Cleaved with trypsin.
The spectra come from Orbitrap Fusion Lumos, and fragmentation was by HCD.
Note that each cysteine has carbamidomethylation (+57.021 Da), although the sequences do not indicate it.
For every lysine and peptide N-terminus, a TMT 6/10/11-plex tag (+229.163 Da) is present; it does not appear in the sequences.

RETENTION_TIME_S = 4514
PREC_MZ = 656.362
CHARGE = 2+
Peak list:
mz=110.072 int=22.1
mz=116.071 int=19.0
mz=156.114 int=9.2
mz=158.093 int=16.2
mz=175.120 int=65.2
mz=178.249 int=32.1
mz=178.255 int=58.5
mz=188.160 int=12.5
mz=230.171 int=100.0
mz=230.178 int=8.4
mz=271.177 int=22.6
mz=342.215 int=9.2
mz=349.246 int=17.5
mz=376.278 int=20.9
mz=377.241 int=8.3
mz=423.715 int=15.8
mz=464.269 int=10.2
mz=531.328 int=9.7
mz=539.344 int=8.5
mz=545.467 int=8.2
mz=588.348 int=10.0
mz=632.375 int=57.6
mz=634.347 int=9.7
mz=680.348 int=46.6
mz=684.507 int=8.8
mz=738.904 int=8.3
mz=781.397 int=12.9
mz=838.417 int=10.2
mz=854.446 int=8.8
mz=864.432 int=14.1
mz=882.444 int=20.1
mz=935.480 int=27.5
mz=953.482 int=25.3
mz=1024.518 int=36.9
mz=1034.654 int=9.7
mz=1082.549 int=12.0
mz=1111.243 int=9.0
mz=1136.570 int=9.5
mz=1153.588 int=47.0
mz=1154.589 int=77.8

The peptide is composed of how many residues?
A total of 10 residues.

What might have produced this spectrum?
FSTDTTAALR (99%)

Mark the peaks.
158.093: y1-NH3; 175.120: y1; 230.171: tag ion; 271.177: y2-NH3; 342.215: y3-NH3; 349.246: a1; 377.241: b1; 464.269: b2; 531.328: y5; 632.375: y6; 680.348: b4; 781.397: b5; 854.446: a6; 864.432: b6-H2O; 882.444: b6; 935.480: y9; 953.482: b7; 1024.518: b8

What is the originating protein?
Uridylate kinase (pyrH, Q24UF9), residues 140 to 149.

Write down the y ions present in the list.
y1, y5, y6 and y9.